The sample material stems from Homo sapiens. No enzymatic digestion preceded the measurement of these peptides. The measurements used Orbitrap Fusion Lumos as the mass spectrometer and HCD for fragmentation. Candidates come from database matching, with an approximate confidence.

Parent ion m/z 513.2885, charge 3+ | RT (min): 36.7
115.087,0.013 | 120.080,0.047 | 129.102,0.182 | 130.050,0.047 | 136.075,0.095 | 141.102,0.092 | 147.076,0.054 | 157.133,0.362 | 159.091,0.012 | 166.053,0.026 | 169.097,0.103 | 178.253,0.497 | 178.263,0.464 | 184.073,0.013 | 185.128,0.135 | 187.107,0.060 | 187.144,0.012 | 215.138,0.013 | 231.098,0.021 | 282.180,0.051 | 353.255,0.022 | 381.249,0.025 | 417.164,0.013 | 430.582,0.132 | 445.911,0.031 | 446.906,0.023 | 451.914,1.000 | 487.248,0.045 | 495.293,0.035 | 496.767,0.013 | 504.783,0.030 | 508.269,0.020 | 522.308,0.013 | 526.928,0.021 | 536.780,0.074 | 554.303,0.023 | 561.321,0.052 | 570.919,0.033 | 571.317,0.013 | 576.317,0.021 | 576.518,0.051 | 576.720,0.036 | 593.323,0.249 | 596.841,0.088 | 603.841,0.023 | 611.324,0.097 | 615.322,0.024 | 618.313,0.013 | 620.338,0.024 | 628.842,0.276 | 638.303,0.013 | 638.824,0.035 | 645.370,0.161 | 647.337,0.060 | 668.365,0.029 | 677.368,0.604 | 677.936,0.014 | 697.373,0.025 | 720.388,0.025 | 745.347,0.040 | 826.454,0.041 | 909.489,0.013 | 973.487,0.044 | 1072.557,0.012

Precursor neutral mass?
The expression (m/z − 1.00728) × 3 evaluates to 1536.844 Da.

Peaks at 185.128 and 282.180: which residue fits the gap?
Gap 97.052: proline (P), residue mass 97.053.

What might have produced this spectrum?
1. ALPALVM(+15.99)SKGHRIE [99%]

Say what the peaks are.
| m/z | ion |
|---|---|
| 130.050 | y1-H2O |
| 157.133 | a2 |
| 185.128 | b2 |
| 282.180 | b3 |
| 381.249 | int. PALV |
| 451.914 | y12+++ |
| 487.248 | y8++ |
| 504.783 | y9-CH4SO++ |
| 536.780 | y9++ |
| 554.303 | y4 |
| 561.321 | y10-CH4SO++ |
| 593.323 | y10++ |
| 596.841 | y11-CH4SO++ |
| 611.324 | y5 |
| 628.842 | y11++ |
| 645.370 | y12-CH4SO++ |
| 668.365 | y12-H2O++ |
| 677.368 | y12++ |
| 826.454 | y7 |
| 909.489 | y8-CH4SO |
| 973.487 | y8 |
| 1072.557 | y9 |